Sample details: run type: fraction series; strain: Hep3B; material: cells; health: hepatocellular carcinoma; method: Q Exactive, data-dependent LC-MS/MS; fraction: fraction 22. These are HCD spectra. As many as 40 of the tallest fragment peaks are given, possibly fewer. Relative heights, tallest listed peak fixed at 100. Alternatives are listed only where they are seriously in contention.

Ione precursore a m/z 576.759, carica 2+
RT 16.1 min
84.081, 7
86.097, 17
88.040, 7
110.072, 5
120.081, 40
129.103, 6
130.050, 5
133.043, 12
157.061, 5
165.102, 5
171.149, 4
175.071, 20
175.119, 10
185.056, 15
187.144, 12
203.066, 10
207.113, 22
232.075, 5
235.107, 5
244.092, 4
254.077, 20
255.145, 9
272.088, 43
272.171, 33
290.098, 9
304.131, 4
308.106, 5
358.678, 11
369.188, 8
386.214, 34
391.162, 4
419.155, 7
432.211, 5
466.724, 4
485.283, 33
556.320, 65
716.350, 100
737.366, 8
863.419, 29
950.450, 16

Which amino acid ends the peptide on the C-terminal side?
Arginine, written R.

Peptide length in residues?
Its length is 10 residues.

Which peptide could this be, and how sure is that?
DSSFC[Carbamidomethyl]AVNPR (99%)

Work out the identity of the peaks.
716.350: y_6, 556.320: y_5, 272.088: b_3-H2O, 120.081: F immonium, 386.214: y_3, 485.283: y_4, 272.171: y_2, 863.419: y_7, 207.113: internal-SF-CO, 175.071: a_2, 950.450: y_8, 185.056: b_2-H2O, 133.043: C(cam) immonium, 358.678: y_6²⁺, 203.066: b_2, 175.119: y_1, 290.098: b_3, 255.145: y_2-NH3, 369.188: y_3-NH3, 419.155: b_4-H2O, 88.040: a_1, 232.075: internal-C[Carbamidomethyl]A, 235.107: internal-SF, 308.106: internal-FC[Carbamidomethyl], 432.211: y_7²⁺, 466.724: y_8-H2O²⁺

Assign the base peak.
The ion at m/z 716.350 is y_6, corresponding to the last 6 residues (CAVNPR), charge 1+.

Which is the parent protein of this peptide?
Coronin-1C (CORO1C, Q9ULV4), residues 35 to 44.